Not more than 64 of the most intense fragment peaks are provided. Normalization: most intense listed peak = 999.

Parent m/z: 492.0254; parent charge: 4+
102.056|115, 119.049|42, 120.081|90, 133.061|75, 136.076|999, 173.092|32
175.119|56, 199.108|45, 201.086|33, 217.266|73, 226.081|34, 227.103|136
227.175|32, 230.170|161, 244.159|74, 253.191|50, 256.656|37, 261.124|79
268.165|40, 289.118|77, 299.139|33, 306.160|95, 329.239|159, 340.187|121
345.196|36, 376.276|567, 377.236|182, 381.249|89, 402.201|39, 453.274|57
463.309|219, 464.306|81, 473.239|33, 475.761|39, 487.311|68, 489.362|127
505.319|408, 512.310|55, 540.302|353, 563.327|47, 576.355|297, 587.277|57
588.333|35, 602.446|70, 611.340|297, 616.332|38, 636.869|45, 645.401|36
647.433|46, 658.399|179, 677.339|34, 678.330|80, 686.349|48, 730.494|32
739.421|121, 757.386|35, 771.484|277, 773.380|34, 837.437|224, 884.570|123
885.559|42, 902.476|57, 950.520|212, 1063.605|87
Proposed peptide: (+229.16)-FYAPELLYYAEK(+229.16)
Estimated probability: 99%
Close rivals: none in contention
Molecular formula: C91[13C]8H143N15[15N]2O24 | Calculated mass: 1964.0701 Da | Precursor mass error: +1.2 ppm | Explained intensity: 64% | Bond coverage: 10 of 11 | From protein: Albumin (Alb, P02770) | Protein positions: 173-184 | Precursor neutral mass: 1964.072 Da
Annotated peaks: {"102.056": "E immonium", "120.081": "F immonium", "136.076": "Y immonium", "173.092": "internal-AE-CO", "199.108": "internal-PE-CO", "201.086": "internal-AE", "227.103": "internal-PE", "227.175": "internal-LL", "230.170": "tag ion", "244.159": "y2-H2O++", "340.187": "internal-PEL", "376.276": "y1+", "377.236": "b1+", "453.274": "internal-PELL", "487.311": "y2-H2O+", "505.319": "y2+", "512.310": "a2+", "540.302": "b2+", "576.355": "y3+", "611.340": "b3+", "616.332": "internal-PELLY", "739.421": "y4+", "837.437": "b5+", "902.476": "y5+", "950.520": "b6+", "1063.605": "b7+"}

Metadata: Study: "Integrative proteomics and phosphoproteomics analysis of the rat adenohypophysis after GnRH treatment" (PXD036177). Sample origin: Rattus norvegicus. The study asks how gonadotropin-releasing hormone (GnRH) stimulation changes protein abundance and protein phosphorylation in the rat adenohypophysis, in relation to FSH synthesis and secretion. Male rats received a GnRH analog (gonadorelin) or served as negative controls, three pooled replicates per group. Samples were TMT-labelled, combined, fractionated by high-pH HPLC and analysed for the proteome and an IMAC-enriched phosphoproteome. The proteins underwent trypsin digestion. Mass spectrometer: Q Exactive HF. Fragmentation method: HCD.